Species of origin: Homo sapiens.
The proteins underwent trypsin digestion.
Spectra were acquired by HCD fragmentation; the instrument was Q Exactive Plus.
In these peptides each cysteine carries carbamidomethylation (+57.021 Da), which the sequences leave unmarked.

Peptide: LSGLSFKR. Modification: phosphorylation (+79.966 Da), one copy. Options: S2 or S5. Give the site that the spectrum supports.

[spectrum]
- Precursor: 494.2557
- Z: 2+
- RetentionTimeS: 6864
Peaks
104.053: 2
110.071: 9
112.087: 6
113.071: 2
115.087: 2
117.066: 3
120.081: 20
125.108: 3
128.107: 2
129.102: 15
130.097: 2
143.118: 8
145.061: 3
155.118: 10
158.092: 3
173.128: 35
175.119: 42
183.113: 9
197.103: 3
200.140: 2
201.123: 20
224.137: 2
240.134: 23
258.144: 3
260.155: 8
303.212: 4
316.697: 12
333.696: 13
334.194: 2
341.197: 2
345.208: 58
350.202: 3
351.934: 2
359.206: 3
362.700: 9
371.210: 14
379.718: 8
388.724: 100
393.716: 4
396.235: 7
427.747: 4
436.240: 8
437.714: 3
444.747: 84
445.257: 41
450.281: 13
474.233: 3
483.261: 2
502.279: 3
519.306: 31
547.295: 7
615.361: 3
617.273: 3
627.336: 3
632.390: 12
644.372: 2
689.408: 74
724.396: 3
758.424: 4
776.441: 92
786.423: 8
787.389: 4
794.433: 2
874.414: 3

The position is S5, as in LSGLS(ph)FKR. For b2 at 201.123, b3 at 258.144 and y6 at 787.389, S5 gives a match and placement on S2 gives none.

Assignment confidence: 0.99
Peak annotations: 175.12 = y1; 303.21 = y2; 450.28 = y3; 617.27 = y4; 787.39 = y6; 874.41 = y7; 437.71 = y7++; 201.12 = b2; 258.14 = b3; 158.09 = y1-NH3; 519.31 = y4-H3PO4; 260.16 = y4-H3PO4++; 632.39 = y5-H3PO4; 316.70 = y5-H3PO4++; 689.41 = y6-H3PO4; 345.21 = y6-H3PO4++; 776.44 = y7-H3PO4; 388.72 = y7-H3PO4++; 183.11 = b2-H2O; 240.13 = b3-H2O; 173.13 = a2; 117.07 = int SG-CO; 145.06 = int SG; 112.09 = R-NH3 immonium; 120.08 = F immonium